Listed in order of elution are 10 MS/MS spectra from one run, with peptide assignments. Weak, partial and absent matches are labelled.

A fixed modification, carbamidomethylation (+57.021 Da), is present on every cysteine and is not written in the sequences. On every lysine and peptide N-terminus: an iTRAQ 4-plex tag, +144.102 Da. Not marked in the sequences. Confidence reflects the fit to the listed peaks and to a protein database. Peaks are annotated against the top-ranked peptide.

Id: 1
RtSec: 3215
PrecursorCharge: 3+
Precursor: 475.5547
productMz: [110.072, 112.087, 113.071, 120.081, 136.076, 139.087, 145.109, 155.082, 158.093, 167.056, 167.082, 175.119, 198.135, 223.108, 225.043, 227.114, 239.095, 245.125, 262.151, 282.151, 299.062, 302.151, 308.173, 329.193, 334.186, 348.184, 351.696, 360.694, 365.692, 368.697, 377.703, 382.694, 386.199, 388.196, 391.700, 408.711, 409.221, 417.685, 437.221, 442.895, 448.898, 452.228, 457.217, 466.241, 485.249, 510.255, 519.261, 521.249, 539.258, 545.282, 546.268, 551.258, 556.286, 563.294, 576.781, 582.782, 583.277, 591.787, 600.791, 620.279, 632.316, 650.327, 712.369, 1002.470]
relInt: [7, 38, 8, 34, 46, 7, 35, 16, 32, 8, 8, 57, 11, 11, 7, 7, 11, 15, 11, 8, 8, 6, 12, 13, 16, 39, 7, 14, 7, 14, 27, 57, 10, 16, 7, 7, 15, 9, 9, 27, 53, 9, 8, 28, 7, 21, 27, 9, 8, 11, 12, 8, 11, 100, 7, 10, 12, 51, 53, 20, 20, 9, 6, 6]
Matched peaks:
y1 +R 175.119
y2 +S 262.151
y3 +F 409.221
y4 +G 466.241
y5 +P 563.294
y5^2 282.151
b1 +Y 308.173
b3 +SG 452.228
b4 +S 539.258
b5^2 +R 348.184
y1-17 158.093
y2-17 245.125
y5-18 545.282
y5-17 546.268
y6-98 632.316
y10-98^2 510.255
b4-18 521.249
b6-98^2 382.694
b10-98^2 576.781
prec-98^3 442.895
internal PG 155.082
internal PGF 302.151
internal SGSR 388.196
immonium R-17 112.087
immonium F 120.081
immonium Y 136.076
cleaved tag 145.109
Leading candidate: YSGSRS(ph)PGFSR
Assignment confidence: 0.99

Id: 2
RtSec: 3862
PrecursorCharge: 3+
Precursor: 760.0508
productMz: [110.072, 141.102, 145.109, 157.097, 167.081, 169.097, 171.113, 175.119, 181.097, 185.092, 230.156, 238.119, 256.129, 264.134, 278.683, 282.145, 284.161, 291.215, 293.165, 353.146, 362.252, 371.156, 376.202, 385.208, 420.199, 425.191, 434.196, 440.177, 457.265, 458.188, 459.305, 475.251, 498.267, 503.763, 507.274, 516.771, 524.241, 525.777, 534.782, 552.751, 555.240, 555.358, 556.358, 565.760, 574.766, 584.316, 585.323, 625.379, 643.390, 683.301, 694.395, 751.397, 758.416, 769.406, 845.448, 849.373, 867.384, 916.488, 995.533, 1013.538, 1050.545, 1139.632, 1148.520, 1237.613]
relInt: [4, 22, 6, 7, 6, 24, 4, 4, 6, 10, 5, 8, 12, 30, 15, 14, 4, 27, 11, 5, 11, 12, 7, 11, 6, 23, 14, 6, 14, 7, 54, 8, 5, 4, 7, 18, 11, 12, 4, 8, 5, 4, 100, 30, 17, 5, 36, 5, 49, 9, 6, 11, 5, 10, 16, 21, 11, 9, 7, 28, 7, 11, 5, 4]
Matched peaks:
y1 +K 291.215
y2 +A 362.252
y3 +P 459.305
y3^2 230.156
y4 +P 556.358
y4^2 278.683
y5 +S 643.390
y6 +D 758.416
y7 +S 845.448
y8 +A 916.488
y9 +P 1013.538
y9^2 507.274
b3 +RSS(ph) 555.240
b4 +Q 683.301
b6 +PS 867.384
b6^2 434.196
y5-18 625.379
y9-18 995.533
y9-18^2 498.267
b3-98 457.265
b4-98 585.323
b4-98^2 293.165
b6-98 769.406
b6-18 849.373
b6-98^2 385.208
b6-18^2 425.191
b8-18^2 524.241
b9-18 1148.520
b9-98^2 534.782
b9-18^2 574.766
b10-98^2 584.316
internal PA-28 141.102
internal PS-28 157.097
internal PS-18 167.081
internal PA 169.097
internal PS 185.092
internal PAS-18 238.119
internal PAS 256.129
internal PSP-18 264.134
internal PSP 282.145
internal PASD 371.156
internal PASDS 458.188
cleaved tag 145.109
Leading candidate: RSS(ph)QPSPTTVPASDSPPAK
Assignment confidence: 0.50
Could also be: RS(ph)SQPSPTTVPASDSPPAK, probability 0.50
Too few site-determining ions to place the modification firmly.

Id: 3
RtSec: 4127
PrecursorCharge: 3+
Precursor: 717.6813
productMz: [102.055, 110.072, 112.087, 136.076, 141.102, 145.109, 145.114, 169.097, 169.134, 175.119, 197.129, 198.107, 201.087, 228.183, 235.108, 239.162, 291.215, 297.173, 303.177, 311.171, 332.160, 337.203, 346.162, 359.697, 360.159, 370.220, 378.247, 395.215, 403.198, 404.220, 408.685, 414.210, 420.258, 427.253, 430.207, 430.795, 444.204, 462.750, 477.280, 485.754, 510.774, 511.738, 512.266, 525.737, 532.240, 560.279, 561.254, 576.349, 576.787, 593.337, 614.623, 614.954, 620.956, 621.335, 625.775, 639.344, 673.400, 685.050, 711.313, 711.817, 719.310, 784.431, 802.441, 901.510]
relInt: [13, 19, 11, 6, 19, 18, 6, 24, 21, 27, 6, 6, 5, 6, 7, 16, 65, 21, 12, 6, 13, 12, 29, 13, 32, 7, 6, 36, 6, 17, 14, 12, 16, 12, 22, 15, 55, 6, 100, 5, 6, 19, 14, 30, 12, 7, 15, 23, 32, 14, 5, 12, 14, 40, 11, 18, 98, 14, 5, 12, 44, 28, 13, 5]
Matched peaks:
y1 +K 291.215
y2 +E 420.258
y3 +G 477.280
y4 +V 576.349
y5 +P 673.400
y5^2 337.203
y6 +E 802.441
y7 +V 901.510
b5 719.310
b5^2 360.159
b6^2 +P 408.685
b7^2 +A 444.204
b8^2 +Y 525.737
b9^2 +A 561.254
b10^2 +E 625.775
y6-18 784.431
b3-98 427.253
b5-98 621.335
b5-98^2 311.171
b6-98^2 359.697
b7-98^2 395.215
b9-98^2 512.266
b10-98^2 576.787
internal PA-28 141.102
internal PA 169.097
internal PV-28 169.134
internal PV 197.129
internal AE 201.087
internal AY 235.108
internal PAY 332.160
internal PAYA 403.198
internal PAYAE 532.240
immonium E 102.055
immonium H 110.072
immonium R-17 112.087
immonium Y 136.076
cleaved tag 145.109
Leading candidate: RGS(ph)GHPAYAEVEPVGEK
Assignment confidence: 0.90

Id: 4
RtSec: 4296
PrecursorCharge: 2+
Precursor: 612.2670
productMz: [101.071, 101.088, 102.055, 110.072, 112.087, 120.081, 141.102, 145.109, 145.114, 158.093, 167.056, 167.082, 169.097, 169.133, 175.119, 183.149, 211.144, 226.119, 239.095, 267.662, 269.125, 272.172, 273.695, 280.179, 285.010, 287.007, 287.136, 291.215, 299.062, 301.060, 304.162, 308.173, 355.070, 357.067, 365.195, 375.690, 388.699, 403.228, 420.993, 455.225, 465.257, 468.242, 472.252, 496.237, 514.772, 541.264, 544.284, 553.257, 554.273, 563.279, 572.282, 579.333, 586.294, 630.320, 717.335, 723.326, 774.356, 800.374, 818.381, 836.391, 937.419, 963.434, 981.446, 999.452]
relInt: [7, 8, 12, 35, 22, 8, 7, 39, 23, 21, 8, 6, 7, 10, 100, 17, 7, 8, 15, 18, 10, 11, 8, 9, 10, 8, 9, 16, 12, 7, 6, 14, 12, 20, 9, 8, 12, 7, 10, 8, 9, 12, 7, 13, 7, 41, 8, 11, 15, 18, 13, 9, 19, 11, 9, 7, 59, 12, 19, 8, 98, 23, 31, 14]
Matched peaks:
y1 +R 175.119
y2 +E 304.162
y3 +V 403.228
b1 +Y 308.173
b2 +G 365.195
b3 +M 496.237
b4 +G 553.257
y1-17 158.093
y2-17 287.136
y4-98 472.252
y6-98 630.320
y8-98 818.381
b6-98 723.326
a1 280.179
a3 468.242
prec-98^2 563.279
immonium E 102.055
immonium R-17 112.087
cleaved tag 145.109
Leading candidate: YGMGTS(ph)VER
Assignment confidence: 0.95

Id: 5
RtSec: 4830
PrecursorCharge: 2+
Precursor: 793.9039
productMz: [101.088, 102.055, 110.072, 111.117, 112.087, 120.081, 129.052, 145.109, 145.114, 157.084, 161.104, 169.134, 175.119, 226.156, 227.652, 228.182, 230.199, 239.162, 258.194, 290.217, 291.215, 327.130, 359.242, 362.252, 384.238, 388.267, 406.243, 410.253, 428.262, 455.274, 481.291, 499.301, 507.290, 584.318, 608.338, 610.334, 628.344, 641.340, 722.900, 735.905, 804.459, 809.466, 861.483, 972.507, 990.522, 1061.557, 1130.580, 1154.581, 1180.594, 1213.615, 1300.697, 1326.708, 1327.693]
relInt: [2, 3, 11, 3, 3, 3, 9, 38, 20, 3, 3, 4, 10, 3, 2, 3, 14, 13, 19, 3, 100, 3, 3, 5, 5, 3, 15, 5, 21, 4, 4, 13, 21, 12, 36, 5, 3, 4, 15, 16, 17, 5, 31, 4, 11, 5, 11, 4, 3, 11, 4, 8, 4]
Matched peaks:
y1 +K 291.215
y2 +D 406.243
y3 +T 507.290
y4 +T 608.338
y6 +PV 804.459
y7 +G 861.483
y8 +E 990.522
y9 +A 1061.557
b1 +L 258.194
b2 +T 359.242
y8-18 972.507
y10-98 1130.580
b3-98 428.262
b4-98 499.301
b5-98 628.344
a1 230.199
immonium E 102.055
cleaved tag 145.109
Leading candidate: LTS(ph)AEGPVTTDK
Assignment confidence: 0.99

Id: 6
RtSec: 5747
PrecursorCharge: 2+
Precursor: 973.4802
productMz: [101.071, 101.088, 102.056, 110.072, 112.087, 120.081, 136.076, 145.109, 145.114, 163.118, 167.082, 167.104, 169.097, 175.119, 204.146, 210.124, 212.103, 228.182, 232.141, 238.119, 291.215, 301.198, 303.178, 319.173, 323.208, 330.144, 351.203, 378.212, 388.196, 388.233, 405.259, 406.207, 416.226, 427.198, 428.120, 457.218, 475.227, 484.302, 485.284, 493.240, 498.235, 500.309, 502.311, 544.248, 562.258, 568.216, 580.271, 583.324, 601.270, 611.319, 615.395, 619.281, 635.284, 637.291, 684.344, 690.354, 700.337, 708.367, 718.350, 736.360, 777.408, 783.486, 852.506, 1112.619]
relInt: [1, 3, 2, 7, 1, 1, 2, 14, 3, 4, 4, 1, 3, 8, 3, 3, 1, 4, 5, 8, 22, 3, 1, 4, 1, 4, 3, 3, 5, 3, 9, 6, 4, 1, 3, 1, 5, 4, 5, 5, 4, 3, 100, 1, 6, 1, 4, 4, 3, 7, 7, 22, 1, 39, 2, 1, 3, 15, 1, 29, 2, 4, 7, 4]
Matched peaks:
y1 +K 291.215
y2 +N 405.259
y3 +P 502.311
y4 +I 615.395
y6 +PA 783.486
b1 +S 232.141
b2 +S 319.173
b3 +S 406.207
b4 +S 493.240
b5 +S 580.271
b6 +G 637.291
b7 +V 736.360
y2-17 388.233
y3-18 484.302
y3-17 485.284
y7-98 852.506
y9-98 1112.619
b3-18 388.196
b4-18 475.227
b5-18 562.258
b6-18 619.281
b7-18 718.350
a1 204.146
a3 378.212
a7 708.367
internal PA 169.097
internal PN 212.103
internal PYS(ph) 428.120
immonium Y 136.076
cleaved tag 145.109
Leading candidate: SSSSSGVPYS(ph)PAIPNK
Assignment confidence: 0.99

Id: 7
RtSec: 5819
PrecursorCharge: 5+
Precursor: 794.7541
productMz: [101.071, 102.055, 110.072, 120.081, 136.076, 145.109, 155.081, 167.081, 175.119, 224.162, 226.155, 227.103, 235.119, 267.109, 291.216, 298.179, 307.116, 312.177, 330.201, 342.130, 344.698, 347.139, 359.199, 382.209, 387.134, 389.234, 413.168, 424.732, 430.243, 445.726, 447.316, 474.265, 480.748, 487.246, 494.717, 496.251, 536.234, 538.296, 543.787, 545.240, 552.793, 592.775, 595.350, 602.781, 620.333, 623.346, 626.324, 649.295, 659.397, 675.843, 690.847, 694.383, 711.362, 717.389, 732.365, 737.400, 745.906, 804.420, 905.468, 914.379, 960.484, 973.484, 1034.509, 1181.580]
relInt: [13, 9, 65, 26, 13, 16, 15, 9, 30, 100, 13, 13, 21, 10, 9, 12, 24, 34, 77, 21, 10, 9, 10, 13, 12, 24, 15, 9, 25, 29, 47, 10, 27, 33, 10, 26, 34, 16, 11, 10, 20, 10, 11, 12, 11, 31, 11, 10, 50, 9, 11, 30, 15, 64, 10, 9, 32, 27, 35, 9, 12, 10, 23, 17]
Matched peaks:
y1 +R 175.119
y2 +K 447.316
y2^2 224.162
y4 +PD 659.397
y4^2 330.201
y7 +GED 960.484
y7^2 480.748
y9^2 +ED 602.781
b2 +ML 389.234
b4 +PH 623.346
b4^2 312.177
b5 +A 694.383
b7^2 +PG 424.732
b8^2 +V 474.265
b9^2 +Q 538.296
b11^2 +M(ox)Q 675.843
b12^2 +A 711.362
a4 595.350
internal PG 155.081
internal PE 227.103
internal PH 235.119
internal HE 267.109
internal PED 342.130
internal M(ox)QA 347.139
internal PGVQ 382.209
internal PEDA 413.168
internal PEDAVH 649.295
immonium Q 101.071
immonium E 102.055
immonium H 110.072
cleaved tag 145.109
Leading candidate: MLPHAPGVQM(ox)QAIPEDAVHEDS(ph)GDEDGEDPDKR
Assignment confidence: 0.90

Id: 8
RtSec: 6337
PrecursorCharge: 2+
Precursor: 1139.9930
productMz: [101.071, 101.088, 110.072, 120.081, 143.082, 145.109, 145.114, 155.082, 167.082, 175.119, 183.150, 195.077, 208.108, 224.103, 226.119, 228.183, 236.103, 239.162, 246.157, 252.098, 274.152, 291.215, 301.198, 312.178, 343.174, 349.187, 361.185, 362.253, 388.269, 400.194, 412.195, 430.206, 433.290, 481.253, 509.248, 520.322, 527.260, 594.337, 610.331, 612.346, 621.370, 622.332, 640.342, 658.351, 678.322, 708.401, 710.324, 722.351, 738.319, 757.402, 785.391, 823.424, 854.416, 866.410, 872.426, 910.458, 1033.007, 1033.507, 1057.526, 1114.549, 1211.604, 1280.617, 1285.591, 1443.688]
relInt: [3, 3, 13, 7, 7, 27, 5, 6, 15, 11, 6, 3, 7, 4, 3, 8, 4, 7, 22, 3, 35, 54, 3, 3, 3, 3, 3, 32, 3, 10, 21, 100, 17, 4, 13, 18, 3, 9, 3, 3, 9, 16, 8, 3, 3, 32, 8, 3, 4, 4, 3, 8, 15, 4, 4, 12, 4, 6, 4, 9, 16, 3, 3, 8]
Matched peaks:
y1 +K 291.215
y2 +A 362.253
y3 +A 433.290
y4 +S 520.322
y5 +T 621.370
y6 +S 708.401
y7 +D 823.424
y8 +S 910.458
y9 +F 1057.526
y10 +G 1114.549
y11 +P 1211.604
b1 +E 274.152
b2 +S 361.185
b5 +S(ph)PL 738.319
y12-98 1280.617
y13-98 1443.688
y13-98^2 722.351
b2-18 343.174
b3-98 430.206
b4-98 527.260
b5-98 640.342
a1 246.157
a5 710.324
internal AA 143.082
internal PG 155.082
immonium F 120.081
cleaved tag 145.109
Leading candidate: ESS(ph)PLYS(ph)PGFSDSTSAAK
Assignment confidence: 0.98

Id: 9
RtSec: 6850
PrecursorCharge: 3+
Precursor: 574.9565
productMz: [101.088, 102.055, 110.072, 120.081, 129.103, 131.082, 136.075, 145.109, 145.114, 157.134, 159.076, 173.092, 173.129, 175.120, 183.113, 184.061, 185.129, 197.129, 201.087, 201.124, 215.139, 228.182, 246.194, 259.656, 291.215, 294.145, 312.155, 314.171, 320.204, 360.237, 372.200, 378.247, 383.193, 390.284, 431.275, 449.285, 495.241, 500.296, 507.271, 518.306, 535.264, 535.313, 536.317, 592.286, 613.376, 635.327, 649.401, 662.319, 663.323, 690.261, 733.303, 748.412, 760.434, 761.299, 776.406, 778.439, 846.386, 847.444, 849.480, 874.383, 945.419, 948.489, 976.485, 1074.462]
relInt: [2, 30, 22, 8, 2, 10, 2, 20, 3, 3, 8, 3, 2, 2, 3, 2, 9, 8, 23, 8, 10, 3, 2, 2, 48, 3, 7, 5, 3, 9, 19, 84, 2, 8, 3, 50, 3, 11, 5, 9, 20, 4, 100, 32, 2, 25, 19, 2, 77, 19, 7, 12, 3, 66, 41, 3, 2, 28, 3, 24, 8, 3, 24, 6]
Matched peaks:
y1 +K 291.215
y2 +S 378.247
y3 +A 449.285
y4 +S 536.317
y5 +I 649.401
y6 +E 778.439
y7 +A 849.480
b5 690.261
b6 +A 761.299
b7 +L 874.383
b8 +A 945.419
b9 +E 1074.462
y2-18 360.237
y3-18 431.275
y4-18 518.306
y4-18^2 259.656
y6-18 760.434
b3-98 372.200
b4-98 535.264
b5-98 592.286
b6-98 663.323
b7-98 776.406
b8-98 847.444
b9-98 976.485
a6 733.303
a7 846.386
internal SA-28 131.082
internal AL-28 157.134
internal SA 159.076
internal AE-28 173.092
internal IS-28 173.129
internal IS-18 183.113
internal AL 185.129
internal AE 201.087
internal IS 201.124
internal LAE 314.171
immonium E 102.055
immonium Y 136.075
cleaved tag 145.109
Leading candidate: TGS(ph)YGALAEISASK
Assignment confidence: 0.85
Could also be: T(ph)GSYGALAEISASK, probability 0.15
Too few site-determining ions to place the modification firmly.

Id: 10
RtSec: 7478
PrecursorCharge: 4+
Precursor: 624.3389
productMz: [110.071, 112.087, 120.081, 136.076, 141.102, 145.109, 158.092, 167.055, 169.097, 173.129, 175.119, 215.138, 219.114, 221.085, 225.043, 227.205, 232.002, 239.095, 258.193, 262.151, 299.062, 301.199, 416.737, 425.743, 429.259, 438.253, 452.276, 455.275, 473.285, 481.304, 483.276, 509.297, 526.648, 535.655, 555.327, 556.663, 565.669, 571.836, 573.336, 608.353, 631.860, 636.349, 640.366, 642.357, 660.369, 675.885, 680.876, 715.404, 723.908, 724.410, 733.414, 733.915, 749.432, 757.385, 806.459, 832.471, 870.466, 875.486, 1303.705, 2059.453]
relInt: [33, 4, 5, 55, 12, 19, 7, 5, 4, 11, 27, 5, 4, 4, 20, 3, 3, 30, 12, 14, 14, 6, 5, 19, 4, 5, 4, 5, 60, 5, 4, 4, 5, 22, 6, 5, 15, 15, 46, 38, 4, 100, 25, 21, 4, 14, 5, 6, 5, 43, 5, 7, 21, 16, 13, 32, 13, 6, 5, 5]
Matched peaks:
y1 +R 175.119
y2 +S 262.151
y5 +PTL 573.336
b1 +I 258.193
b3 +TN 473.285
b4 +Y 636.349
b5 +L 749.432
y1-17 158.092
y5-18 555.327
y6-98 642.357
y7-98 757.385
y8-98 870.466
y9-98^2 571.836
y10-98^2 640.366
y11-98^2 675.885
y12-98^2 724.410
b3-18 455.275
b6-18 832.471
a4 608.353
internal PA-28 141.102
internal PA 169.097
internal LT 215.138
internal AHK 481.304
immonium H 110.071
immonium R-17 112.087
immonium Y 136.076
cleaved tag 145.109
Leading candidate: ITNYLTVPAHKLDS(ph)PTLSR
Assignment confidence: 0.99

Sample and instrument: Source species: Mus musculus. The study asks how type I interferon (IFN-α) changes protein phosphorylation in the brain. Primary mouse microglia and astrocytes were treated with IFN-α for 0, 5, 15 and 30 min, and cerebella of transgenic GIFN39 mice with brain-targeted IFN-α production were compared with wild-type mice. Conditions were multiplexed with isobaric labels, and peptides were split into phospho-enriched and non-phosphorylated populations with HILIC fractionation. Sample details: material: primary astrocytes; extract: singly phosphorylated peptides; fraction: 2. Proteins were proteolysed with trypsin. Instrument for these spectra: Q Exactive.